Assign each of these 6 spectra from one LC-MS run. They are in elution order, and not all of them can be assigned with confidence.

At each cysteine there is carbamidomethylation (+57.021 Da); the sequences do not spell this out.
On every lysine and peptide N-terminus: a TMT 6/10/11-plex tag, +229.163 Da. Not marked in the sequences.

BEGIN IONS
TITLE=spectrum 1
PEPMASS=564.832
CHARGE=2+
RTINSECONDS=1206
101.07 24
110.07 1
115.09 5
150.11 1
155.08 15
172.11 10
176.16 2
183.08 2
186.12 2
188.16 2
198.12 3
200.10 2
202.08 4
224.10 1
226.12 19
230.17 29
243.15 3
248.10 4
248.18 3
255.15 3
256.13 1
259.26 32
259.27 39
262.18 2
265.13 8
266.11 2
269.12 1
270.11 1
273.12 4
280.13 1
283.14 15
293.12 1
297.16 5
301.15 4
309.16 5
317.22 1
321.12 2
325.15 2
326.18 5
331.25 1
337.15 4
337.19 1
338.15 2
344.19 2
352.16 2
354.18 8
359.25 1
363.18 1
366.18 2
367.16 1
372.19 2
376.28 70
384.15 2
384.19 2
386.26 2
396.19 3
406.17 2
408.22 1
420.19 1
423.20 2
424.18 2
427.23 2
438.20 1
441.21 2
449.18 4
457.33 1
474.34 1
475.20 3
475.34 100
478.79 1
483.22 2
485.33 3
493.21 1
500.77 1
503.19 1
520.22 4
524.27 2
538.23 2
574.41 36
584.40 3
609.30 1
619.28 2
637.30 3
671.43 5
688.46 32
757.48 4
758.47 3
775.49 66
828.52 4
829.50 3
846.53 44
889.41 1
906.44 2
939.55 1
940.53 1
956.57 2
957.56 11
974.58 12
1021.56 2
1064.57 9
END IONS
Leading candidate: unknown

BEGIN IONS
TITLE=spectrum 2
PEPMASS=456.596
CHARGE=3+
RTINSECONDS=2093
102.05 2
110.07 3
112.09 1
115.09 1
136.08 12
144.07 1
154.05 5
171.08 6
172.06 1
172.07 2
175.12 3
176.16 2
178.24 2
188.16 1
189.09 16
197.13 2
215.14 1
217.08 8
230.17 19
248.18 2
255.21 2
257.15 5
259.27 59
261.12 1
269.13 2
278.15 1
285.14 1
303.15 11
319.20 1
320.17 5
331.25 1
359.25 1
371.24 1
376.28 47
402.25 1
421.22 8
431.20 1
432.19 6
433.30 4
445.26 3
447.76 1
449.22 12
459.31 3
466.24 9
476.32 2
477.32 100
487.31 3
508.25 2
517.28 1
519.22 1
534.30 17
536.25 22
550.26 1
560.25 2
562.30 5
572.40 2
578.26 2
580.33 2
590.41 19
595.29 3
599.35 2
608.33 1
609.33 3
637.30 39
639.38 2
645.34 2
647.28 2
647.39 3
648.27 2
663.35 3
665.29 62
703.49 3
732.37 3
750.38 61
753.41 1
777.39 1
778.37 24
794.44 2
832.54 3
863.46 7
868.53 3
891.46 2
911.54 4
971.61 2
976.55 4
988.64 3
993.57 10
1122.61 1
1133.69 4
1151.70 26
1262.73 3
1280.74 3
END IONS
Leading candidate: YDELIEK (prob. 0.50)
Fragment matches:
immonium E	102.05
immonium Y	136.08
whole tag	230.17
y1-NH3+	359.25
y1+	376.28
y2-H2O+	487.31
b2+	508.25
b3+	637.30
b4-H2O+	732.37
b4+	750.38
b5+	863.46

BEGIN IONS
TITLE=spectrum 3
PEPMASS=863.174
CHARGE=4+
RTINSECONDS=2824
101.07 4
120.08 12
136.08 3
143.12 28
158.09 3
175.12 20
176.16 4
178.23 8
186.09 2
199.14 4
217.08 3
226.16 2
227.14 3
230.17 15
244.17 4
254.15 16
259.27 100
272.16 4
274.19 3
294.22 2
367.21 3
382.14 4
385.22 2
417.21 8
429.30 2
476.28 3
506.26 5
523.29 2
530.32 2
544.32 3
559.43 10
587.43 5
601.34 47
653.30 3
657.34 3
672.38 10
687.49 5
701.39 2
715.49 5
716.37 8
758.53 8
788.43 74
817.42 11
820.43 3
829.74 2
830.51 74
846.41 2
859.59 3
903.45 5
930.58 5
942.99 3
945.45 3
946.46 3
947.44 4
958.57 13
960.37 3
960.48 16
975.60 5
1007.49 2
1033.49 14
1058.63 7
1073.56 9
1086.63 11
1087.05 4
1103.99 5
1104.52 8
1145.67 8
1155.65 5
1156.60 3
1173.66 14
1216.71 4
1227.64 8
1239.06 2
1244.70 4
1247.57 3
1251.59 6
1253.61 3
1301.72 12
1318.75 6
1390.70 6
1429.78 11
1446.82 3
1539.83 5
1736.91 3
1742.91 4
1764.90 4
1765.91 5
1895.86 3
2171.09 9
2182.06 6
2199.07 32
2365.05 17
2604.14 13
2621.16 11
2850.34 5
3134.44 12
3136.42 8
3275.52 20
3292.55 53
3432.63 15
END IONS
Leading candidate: KQNQQSAAGQGQFGT(ph)EFASETDAQQVR (prob. 0.65); KQNQQS(ph)AAGQGQFGTEFASETDAQQVR (prob. 0.25)
Fragment matches (top candidate):
immonium Q	101.07
immonium F	120.08
y1-NH3+	158.09
y1+	175.12
whole tag	230.17
y2+	274.19
b1++	294.22
y3-NH3+	385.22
a1+	559.43
b1+	587.43
y5+	601.34
a2+	687.49
b2+	715.49
y6+	716.37
y7+	817.42
y8+	946.46
y9+	1033.49
y20++	1103.99
y10+	1104.52
b6-NH3+	1155.65
y11+	1251.59
b11-NH3+	1539.83
b16-NH3+	2182.06
b16+	2199.07
y22+	2365.05
y24-NH3+	2604.14
y24+	2621.16
b26+	3275.52

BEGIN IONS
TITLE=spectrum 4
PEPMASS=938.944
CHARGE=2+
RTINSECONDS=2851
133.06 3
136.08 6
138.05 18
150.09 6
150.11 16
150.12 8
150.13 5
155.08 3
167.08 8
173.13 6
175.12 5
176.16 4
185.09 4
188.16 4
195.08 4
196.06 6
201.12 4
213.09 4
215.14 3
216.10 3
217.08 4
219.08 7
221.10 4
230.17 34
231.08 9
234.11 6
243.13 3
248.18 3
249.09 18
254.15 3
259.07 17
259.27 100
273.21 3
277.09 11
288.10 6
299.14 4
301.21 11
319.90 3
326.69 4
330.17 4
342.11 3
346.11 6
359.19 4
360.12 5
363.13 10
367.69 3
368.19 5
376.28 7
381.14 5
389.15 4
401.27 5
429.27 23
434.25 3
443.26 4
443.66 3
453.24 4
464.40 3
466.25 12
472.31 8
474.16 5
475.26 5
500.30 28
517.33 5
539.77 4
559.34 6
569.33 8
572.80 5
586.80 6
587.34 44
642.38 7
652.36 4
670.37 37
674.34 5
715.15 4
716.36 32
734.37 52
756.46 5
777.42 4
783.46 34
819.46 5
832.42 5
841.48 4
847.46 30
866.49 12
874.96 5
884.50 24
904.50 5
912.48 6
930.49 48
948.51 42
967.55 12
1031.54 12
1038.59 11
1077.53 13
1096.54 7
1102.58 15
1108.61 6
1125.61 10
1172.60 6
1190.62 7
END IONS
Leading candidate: unknown

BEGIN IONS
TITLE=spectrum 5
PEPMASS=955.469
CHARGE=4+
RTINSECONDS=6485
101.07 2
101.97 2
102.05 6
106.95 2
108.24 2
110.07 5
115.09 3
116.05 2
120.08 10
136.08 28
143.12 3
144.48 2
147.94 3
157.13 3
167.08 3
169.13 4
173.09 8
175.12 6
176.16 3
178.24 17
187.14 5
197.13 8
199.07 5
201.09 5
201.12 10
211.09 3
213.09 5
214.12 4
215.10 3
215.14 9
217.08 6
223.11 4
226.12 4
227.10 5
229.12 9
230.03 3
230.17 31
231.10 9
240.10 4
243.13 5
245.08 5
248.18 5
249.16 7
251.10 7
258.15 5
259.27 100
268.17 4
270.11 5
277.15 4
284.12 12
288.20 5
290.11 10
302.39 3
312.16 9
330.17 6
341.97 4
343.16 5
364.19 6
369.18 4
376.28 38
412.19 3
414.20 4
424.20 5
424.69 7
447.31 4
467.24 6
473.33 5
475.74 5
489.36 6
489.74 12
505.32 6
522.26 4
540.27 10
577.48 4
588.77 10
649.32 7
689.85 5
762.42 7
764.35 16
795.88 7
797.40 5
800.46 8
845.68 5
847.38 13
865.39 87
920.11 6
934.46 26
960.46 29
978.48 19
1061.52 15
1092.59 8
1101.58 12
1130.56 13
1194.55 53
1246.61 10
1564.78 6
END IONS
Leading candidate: not identified

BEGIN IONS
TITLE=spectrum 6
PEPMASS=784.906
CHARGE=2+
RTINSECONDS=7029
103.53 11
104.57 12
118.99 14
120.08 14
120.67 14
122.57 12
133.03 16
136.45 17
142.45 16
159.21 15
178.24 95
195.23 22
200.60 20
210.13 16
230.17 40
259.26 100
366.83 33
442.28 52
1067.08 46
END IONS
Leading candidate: unassigned

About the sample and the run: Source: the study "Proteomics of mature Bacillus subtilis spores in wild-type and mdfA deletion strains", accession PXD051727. This sample is of Bacillus subtilis PY79 origin. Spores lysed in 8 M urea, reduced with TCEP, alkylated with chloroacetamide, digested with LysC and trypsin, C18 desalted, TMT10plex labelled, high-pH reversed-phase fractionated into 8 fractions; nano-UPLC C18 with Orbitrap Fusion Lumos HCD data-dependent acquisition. Sample conditions: strain: PY79; material: mature spores; extract: high pH reversed-phase peptide fraction; fraction: 2. The digest was prepared with trypsin.